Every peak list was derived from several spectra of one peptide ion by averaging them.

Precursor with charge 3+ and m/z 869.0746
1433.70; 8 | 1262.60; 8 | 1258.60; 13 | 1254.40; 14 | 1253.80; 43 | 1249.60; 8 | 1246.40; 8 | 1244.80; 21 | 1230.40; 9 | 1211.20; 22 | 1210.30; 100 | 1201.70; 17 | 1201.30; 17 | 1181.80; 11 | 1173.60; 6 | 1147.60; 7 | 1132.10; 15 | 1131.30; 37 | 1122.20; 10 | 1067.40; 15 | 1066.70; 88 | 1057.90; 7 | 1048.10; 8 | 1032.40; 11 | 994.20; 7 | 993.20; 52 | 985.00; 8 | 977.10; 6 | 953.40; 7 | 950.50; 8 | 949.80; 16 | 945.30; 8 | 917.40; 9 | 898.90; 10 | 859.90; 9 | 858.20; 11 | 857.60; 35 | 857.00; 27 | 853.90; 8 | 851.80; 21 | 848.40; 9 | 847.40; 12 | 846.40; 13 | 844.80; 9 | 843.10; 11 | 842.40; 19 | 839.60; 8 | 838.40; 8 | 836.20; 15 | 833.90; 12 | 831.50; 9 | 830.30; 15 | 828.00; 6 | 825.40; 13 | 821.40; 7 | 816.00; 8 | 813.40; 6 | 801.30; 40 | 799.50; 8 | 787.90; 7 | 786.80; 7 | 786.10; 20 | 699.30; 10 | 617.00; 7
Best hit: VSGTEFSTLLHGNDDDAFFEYLK
Probability: 99%
Modifications: none
Calculated monoisotopic mass: 2604.2020 Da
Share of listed intensity explained: 48%
Bond coverage: 19 of 22
Protein match: U3 small nucleolar RNA-associated protein 21 homolog (SPCC1672.07, O14053)
Organism: Schizosaccharomyces pombe
Residues the ladder does not order: G12-N13, F19-Y21
Peak identities: y5 (699.30), y13 2+ (786.10), y14 2+ (842.40), b16 2+ (844.80), y6 (846.40), y15 2+ (898.90), y7 (917.40), y16 2+ (949.80), y17 2+ (993.20), y8 (1032.40), y18 2+ (1066.70), y19-H2O 2+ (1122.20), y19 2+ (1131.30), y9 (1147.60), b21 2+ (1173.60), y20 2+ (1181.80), y21 2+ (1210.30), b22 2+ (1230.40), y22 2+ (1253.80), y10 (1262.60), y12 (1433.70)

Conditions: The biological source of the sample is Schizosaccharomyces pombe. MS2 fragmentation method: CID. Low-resolution MS/MS; allow 0.5 m/z on fragment masses.